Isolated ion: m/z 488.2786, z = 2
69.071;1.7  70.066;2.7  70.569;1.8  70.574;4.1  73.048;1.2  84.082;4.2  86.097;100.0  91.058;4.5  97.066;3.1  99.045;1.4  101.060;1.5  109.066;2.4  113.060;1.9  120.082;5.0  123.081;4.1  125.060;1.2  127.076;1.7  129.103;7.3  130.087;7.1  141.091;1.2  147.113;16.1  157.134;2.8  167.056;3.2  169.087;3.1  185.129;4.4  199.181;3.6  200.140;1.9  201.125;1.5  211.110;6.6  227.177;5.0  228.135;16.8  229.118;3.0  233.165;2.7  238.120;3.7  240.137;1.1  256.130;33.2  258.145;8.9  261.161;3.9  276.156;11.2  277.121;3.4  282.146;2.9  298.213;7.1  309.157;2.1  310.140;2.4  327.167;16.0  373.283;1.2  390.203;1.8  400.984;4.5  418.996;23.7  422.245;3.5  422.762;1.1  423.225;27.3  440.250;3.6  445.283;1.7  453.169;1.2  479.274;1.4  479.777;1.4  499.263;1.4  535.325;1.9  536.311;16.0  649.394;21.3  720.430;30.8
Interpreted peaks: 84.082 immonium K-NH3; 86.097 immonium L/I; 120.082 immonium F; 129.103 y1-H2O; 130.087 y1-NH3; 147.113 y1; 157.134 IA-CO internal; 185.129 IA internal; 199.181 LI-CO internal; 227.177 LI internal; 228.135 a2; 233.165 IF-CO internal; 238.120 b2-H2O; 256.130 b2; 258.145 y2-H2O; 261.161 IF internal; 276.156 y2; 277.121 FE internal; 298.213 IAL internal; 309.157 b3-H2O; 310.140 b3-NH3; 327.167 b3; 390.203 IFE internal; 422.245 b4-H2O; 423.225 y3; 440.250 b4; 445.283 ALIF internal; 479.274 precursor-H2O^2; 479.777 precursor-H2O^2 M+1; 535.325 b5-H2O; 536.311 y4; 649.394 y5; 720.430 y6
Best hit: [Formyl]-NIALIFEK, 0.80; none of these, 0.20
Measured neutral mass: 974.543 Da

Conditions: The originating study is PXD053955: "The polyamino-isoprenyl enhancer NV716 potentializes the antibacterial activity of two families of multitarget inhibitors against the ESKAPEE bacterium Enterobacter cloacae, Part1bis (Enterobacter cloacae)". The sample comes from Enterobacter cloacae. Conditions of this sample: strain: ATCC 23355; material: cell lysate; extract: streptavidin enrichment of click-labelled proteins. Digestion protease: trypsin. The data come from Q Exactive Plus. Charge deconvolution was applied to those fragments whose charge was readable.